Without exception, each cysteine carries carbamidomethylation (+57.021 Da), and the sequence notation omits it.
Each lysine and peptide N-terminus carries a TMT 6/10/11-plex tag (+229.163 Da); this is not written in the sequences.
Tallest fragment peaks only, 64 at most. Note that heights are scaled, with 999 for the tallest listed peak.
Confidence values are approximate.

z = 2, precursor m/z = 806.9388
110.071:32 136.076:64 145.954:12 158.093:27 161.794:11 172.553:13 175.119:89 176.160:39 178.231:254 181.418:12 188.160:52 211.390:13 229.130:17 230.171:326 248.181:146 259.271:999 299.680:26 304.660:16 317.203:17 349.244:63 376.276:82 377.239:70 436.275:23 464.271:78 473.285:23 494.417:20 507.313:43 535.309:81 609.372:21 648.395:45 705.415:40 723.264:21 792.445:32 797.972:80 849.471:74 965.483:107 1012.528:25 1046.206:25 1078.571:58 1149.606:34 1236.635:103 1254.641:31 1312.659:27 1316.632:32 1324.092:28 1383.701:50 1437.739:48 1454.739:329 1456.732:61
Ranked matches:
1) FSAIGSGYQGGLAR (prob. 99%)
Mods: only the fixed ones
Precursor mass error: +3.6 ppm
Intensity explained: 37%
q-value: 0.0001
Labelled peaks: Y immonium at 136.076; y(1)-NH3 at 158.093; y(1) at 175.119; y(2)-NH3 at 229.130; whole tag at 230.171; a(1) at 349.244; b(1) at 377.239; a(2) at 436.275; b(2) at 464.271; y(5) at 473.285; a(3) at 507.313; b(3) at 535.309; b(4) at 648.395; b(5) at 705.415; b(6) at 792.445; b(7) at 849.471; y(10) at 965.483; b(8) at 1012.528; y(11) at 1078.571; y(12) at 1149.606; y(13) at 1236.635; b(11) at 1254.641

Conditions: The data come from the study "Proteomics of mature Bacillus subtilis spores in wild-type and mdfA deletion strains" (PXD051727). Species of origin: Bacillus subtilis PY79. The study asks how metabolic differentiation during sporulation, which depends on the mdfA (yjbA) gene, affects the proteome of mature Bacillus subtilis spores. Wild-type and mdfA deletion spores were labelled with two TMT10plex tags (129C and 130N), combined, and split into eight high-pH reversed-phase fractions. Conditions of this sample: strain: PY79; material: mature spores; extract: high pH reversed-phase peptide fraction; fraction: 6. Protease used: trypsin. The mass spectrometer was Orbitrap Fusion.